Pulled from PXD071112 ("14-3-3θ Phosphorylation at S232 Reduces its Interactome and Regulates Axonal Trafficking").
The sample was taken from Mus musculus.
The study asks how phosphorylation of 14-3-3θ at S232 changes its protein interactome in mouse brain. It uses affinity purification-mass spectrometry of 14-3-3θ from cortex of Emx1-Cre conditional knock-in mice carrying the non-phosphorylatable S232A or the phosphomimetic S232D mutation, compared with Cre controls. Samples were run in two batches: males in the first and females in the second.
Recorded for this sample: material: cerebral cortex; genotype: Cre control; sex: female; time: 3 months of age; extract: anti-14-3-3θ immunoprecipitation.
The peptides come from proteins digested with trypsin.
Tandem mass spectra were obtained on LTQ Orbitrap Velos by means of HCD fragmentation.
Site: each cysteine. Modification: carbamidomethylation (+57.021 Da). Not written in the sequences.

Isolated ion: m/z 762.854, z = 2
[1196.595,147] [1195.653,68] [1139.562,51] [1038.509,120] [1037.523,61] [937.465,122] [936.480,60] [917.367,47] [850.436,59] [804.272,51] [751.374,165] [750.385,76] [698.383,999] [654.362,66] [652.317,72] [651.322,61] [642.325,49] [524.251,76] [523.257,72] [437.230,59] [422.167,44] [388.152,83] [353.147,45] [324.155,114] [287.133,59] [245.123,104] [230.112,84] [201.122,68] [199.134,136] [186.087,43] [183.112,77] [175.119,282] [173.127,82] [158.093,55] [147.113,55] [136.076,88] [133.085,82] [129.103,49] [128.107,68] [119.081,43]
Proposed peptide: (+26)-M(ox)DDREDLVYQAK - less likely
Neutral mass: 1523.693 Da
What each peak is: y1-H2O+ at 129.103; imm Y at 136.076; y1+ at 147.113; y2-NH3+ at 201.122; b6+ at 804.272; b7+ at 917.367